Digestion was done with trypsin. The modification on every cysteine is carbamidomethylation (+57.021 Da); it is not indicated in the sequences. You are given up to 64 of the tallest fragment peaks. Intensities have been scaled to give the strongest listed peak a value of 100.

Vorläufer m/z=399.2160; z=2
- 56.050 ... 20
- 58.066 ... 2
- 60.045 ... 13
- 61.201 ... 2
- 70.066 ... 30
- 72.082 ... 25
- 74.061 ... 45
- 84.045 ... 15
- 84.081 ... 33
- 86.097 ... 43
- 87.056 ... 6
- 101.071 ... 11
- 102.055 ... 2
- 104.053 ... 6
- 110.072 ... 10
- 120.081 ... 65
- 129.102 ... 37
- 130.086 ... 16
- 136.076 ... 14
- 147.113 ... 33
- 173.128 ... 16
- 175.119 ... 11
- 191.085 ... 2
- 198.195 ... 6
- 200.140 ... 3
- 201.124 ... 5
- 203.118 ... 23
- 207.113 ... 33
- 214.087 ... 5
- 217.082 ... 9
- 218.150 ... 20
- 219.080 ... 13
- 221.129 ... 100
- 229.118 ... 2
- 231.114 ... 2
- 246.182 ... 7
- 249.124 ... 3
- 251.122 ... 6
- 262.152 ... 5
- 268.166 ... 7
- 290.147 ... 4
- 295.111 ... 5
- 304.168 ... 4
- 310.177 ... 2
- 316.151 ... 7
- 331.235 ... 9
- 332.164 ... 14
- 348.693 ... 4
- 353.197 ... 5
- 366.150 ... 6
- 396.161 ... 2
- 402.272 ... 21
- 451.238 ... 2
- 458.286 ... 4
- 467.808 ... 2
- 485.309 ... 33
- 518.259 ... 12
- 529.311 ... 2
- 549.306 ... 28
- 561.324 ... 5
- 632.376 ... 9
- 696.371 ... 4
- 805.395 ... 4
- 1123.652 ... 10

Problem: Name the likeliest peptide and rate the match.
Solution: TFM[Oxidation]ALAK
Confidence in the match: firm

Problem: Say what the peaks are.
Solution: 74.06 -> a1; 84.08 -> imm K-NH3; 86.10 -> imm L/I; 104.05 -> imm M; 120.08 -> imm F; 129.10 -> y1-H2O; 130.09 -> y1-NH3; 147.11 -> y1; 191.09 -> int. M[Oxidation]A-CO; 200.14 -> y2-H2O; 201.12 -> y2-NH3; 218.15 -> y2; 219.08 -> int. M[Oxidation]A; 221.13 -> a2; 231.11 -> b2-H2O; 249.12 -> b2; 295.11 -> int. FM[Oxidation]; 331.24 -> y3; 332.16 -> b3-CH4SO; 348.69 -> y6++; 366.15 -> int. FM[Oxidation]A; 396.16 -> b3; 402.27 -> y4; 485.31 -> y5-CH4SO; 549.31 -> y5; 632.38 -> y6-CH4SO; 696.37 -> y6

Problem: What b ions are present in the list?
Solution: b2 and b3.

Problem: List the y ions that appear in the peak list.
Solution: y1, y2, y3, y4, y5 and y6.